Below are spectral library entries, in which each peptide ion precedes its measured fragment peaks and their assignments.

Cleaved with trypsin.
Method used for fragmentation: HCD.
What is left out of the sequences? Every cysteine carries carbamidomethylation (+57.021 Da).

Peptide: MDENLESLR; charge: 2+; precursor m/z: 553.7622
  141.102,4
  143.117,3
  147.112,8
  150.863,3
  150.913,3
  152.437,3
  155.117,7
  157.060,4
  157.133,3
  158.092,6 "y1-NH3"
  159.091,22
  171.113,4
  174.058,8
  175.119,53 "y1"
  180.063,68
  181.061,5
  183.113,7 "int. SL-H2O"
  185.165,6
  197.089,29
  199.072,4 "int. ES-H2O"
  199.181,5
  200.140,50 "int. NL-CO"
  201.068,23
  201.085,6
  201.123,9 "int. SL"
  203.066,6
  215.140,5
  217.081,10 "int. ES"
  219.080,23 "a2"
  226.083,6 "int. EN-H2O"
  228.134,15 "int. NL"
  233.094,3
  233.165,5
  239.099,7
  244.094,8 "int. EN"
  245.075,17 "int. DE"
  247.075,54 "b2"
  249.072,4
  270.109,8
  271.176,6 "y2-NH3"
  276.169,3
  284.122,22
  288.202,7 "y2"
  294.106,5
  300.152,4
  330.033,4
  375.235,43 "y3"
  376.116,9 "b3"
  389.252,5
  452.226,22
  456.183,6
  473.135,6 "b4-NH3"
  487.292,6
  502.336,7
  504.277,57 "y4"
  567.214,9
  617.364,43 "y5"
  624.275,25
  667.341,33
  695.310,47
  714.381,10 "y6-NH3"
  715.401,10
  730.280,10
  731.405,57 "y6"
  796.388,26
  842.444,21 "y7-H2O"
  843.429,18
  860.445,67 "y7"
  865.400,6
  871.404,5
  881.387,91
  883.417,46
  908.448,8
  958.451,18 "y8-NH3"
  975.472,100 "y8"
  986.450,8
  1004.456,6
Probability: 0.99

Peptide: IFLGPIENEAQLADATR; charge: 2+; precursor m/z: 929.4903
  155.082,21 "int. GP"
  164.973,2
  175.119,13 "y1"
  181.061,3
  183.149,41 "int. PI-CO"
  198.086,3
  211.143,13 "int. PI"
  233.165,81 "a2"
  240.134,3
  240.170,15
  244.093,6 "int. EN"
  245.129,3
  250.154,2
  261.160,89 "b2"
  268.165,24 "int. LGP"
  273.159,5
  276.166,11 "y2"
  318.180,12 "int. FLG"
  329.223,2
  340.186,16 "int. PIE"
  347.204,56 "y3"
  347.245,3
  353.253,11
  356.232,3 "b3-H2O"
  369.215,3
  374.245,9 "b3"
  381.251,3 "int. LGPI"
  386.242,6
  397.209,14 "int. GPIE"
  431.267,8 "b4"
  454.229,3 "int. PIEN"
  462.230,27 "y4"
  494.229,8
  500.324,3 "a5"
  501.272,10
  510.297,3
  521.736,11
  528.319,5 "b5"
  533.268,46 "y5"
  539.790,2
  557.252,10
  583.274,7 "int. PIENE"
  607.306,3
  613.797,6
  623.270,8
  640.295,6
  646.352,41 "y6"
  654.305,3 "int. PIENEA"
  657.350,5
  694.309,5
  705.361,5 "y13-H2O^2"
  705.854,9 "y13-NH3^2"
  714.361,31 "y13^2"
  734.366,5
  734.854,3
  739.365,3
  742.871,14 "y14^2"
  756.398,5 "y7-H2O"
  757.387,7 "y7-NH3"
  767.443,8
  774.409,30 "y7"
  782.376,2
  786.391,18
  799.413,9 "y15^2"
  799.917,12 "y15^2 isotope"
  845.447,66 "y8"
  867.438,3
  901.419,10
  916.416,3
  935.443,3
  954.453,2
  956.472,3 "y9-H2O"
  972.462,3
  974.491,32 "y9"
  1059.485,6
  1071.512,6 "y10-NH3"
  1088.293,2
  1088.532,90 "y10"
  1113.505,8
  1146.526,9
  1199.562,15 "y11-H2O"
  1200.563,17 "y11-H2O isotope"
  1217.576,100 "y11"
  1227.573,5
  1228.556,5
  1245.588,8
  1246.607,3
  1330.661,18 "y12"
  1338.595,2
  1344.661,2
  1410.693,3 "y13-NH3"
  1411.715,2
  1427.713,74 "y13"
  1457.732,3
  1466.721,5 "y14-H2O"
  1467.718,7 "y14-NH3"
  1484.734,84 "y14"
  1581.840,2
  1597.820,24 "y15"
  1598.819,29 "y15 isotope"
Probability: 0.99

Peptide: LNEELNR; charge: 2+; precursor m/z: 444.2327
  141.102,2
  147.112,2
  149.045,10
  155.118,1
  158.092,2 "y1-NH3"
  167.056,9
  169.097,1
  171.113,1
  175.119,18 "y1"
  183.113,18
  194.081,1
  200.140,8 "a2"
  211.107,17 "b2-NH3"
  216.097,2 "int. NE-CO"
  223.062,1
  225.043,6
  226.082,2 "int. NE-H2O"
  228.134,21 "b2"
  244.093,7 "int. NE"
  247.676,1
  255.109,3
  259.093,1 "int. EE"
  272.134,14 "y2-NH3"
  289.162,18 "y2"
  312.156,3
  321.072,1
  324.985,3
  339.164,2 "b3-H2O"
  340.152,6 "b3-NH3"
  341.017,12
  342.996,3
  357.176,1 "b3"
  358.982,2
  359.028,100
  368.193,2
  369.681,2
  370.667,2
  373.135,2 "int. NEE"
  385.220,6 "y3-NH3"
  402.246,44 "y3"
  402.299,2
  423.189,3
  429.090,5
  441.199,6
  469.193,1 "b4-NH3"
  513.280,7 "y4-H2O"
  514.273,2
  531.288,34 "y4"
  550.371,1
  552.246,1
  642.319,12 "y5-H2O"
  643.314,9
  660.330,72 "y5"
  670.315,5
  739.339,10
  741.325,2
  757.348,31 "y6-NH3"
  774.373,64 "y6"
  785.347,5
Probability: 0.99